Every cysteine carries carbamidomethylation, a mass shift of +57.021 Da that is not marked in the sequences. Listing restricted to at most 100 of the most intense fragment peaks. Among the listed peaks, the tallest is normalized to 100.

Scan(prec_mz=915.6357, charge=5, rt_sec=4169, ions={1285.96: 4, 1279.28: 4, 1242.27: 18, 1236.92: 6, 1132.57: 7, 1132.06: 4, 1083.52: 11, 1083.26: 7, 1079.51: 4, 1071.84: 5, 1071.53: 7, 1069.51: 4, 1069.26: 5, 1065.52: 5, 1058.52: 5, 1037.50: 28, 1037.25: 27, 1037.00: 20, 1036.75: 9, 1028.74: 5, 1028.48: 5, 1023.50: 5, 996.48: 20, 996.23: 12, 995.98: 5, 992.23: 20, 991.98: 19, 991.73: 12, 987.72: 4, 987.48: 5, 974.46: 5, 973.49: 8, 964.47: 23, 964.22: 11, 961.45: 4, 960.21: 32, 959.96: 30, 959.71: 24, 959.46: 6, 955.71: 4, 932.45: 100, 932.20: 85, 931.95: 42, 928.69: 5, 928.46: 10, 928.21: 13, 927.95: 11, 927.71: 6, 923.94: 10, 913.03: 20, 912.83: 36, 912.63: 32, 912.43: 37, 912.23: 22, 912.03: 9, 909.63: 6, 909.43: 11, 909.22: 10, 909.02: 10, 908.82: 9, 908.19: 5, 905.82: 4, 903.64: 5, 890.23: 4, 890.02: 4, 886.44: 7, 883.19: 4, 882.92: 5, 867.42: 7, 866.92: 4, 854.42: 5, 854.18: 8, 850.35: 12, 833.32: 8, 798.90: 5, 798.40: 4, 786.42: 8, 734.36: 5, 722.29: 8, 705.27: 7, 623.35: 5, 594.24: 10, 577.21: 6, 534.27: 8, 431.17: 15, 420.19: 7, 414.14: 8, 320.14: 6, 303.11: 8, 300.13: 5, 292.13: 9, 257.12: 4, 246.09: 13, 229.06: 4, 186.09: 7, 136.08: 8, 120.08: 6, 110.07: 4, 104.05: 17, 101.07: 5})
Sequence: MNGQYQQPTDSLNNDNKYSLFAVVNHQGTLESGHYTSFIR
Confidence in the match: 90%
PTMs: none | Elemental formula: C199H297N57O66S | Calculated monoisotopic mass: 4573.1357 Da | Intensity explained: 34% | Bond coverage: 16 of 39 | Protein match: Ubiquitin carboxyl-terminal hydrolase 22 (USP22, Q9UPT9) | Location: 446-485 | Protein's organism: Homo sapiens | Measured neutral mass: 4573.142 Da | Order not fixed by the main ion series: M1-N2, P8-L20, A22-V23, G28-E31, S32-H34, T36-R40
Labelled peaks: {"y5": 623.35, "y6": 786.42, "y9^2+": 534.27, "y13^2+": 734.36, "y14^2+": 798.40, "y15^2+": 866.92, "y16^2+": 923.94, "y17^2+": 973.49, "y19^2+": 1058.52, "y20^2+": 1132.06, "y33^3+": 1242.27, "b2": 246.09, "b3": 303.11, "b4": 431.17, "b5": 594.24, "b6": 722.29, "b7": 850.35, "y17-H2O^2+": 964.47, "b2-NH3": 229.06, "b4-NH3": 414.14, "b5-NH3": 577.21, "b6-NH3": 705.27, "b7-NH3": 833.32, "prec-H2O^5+": 912.03, "prec-NH3^5+": 912.23, "int NGQ": 300.13, "int QYQ": 420.19, "imm(Q)": 101.07, "imm(M)": 104.05, "imm(H)": 110.07, "imm(F)": 120.08, "imm(Y)": 136.08, "y14^2+ isotope": 798.90, "y15^2+ isotope": 867.42, "prec-NH3^5+ isotope": 912.43, "prec-NH3^5+ 2nd isotope": 912.63, "prec-NH3^5+ 3rd isotope": 912.83}

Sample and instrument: This one is from Homo sapiens. Experimental condition: strain: Jurkat; extract: K-GG peptide immunoprecipitation; method: SILAC triple labelling (light/medium/heavy), basic reversed-phase fractionation; fraction: basic reversed-phase fraction 1. Protein digestion was performed with trypsin. Fragmentation | HCD.